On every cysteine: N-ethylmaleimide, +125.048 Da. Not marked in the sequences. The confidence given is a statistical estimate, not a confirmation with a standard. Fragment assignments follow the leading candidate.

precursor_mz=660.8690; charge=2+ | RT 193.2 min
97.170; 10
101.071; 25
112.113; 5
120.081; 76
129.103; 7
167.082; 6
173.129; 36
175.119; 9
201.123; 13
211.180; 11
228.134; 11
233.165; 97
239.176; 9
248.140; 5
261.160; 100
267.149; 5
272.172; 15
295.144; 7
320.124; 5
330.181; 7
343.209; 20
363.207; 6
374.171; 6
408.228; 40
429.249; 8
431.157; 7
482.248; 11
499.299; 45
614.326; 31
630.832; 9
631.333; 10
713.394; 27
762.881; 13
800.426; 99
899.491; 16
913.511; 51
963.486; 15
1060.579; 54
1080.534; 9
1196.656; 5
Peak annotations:
ion	m/z
y1	175.119
y2	272.172
y3	343.209
y5	499.299
y6	614.326
y7	713.394
y8	800.426
y9	913.511
y10	1060.579
b2	261.160
b3	408.228
a2	233.165
int. LS-28	173.129
int. LS	201.123
int. GVA	228.134
int. FF-28	267.149
int. FF	295.144
immonium F	120.081
Leading candidate: LFFLSVDGVAPR
Posterior probability: 99%
Competing matches: n/a
Modified residues: none
Chemical formula: C63H97N15O16
Theoretical neutral mass: 1319.7238 Da
Precursor mass error: -0.2 ppm
Explained intensity: 78%
Bond coverage: 9 of 11
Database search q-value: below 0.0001
Protein: 5'-3' exoribonuclease 1 (pcm, Q9XZU2)
Residues: 80-91

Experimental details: This sample is of Drosophila melanogaster origin. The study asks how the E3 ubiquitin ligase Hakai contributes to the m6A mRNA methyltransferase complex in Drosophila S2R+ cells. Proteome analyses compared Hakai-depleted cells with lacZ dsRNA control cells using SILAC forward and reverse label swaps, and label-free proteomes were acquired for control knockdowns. Recorded for this sample: strain: S2R+; material: cells; genotype: control knockdown (lacZ dsRNA). The digesting enzyme was trypsin. Fragment spectra were generated by HCD and measured on Q Exactive Plus.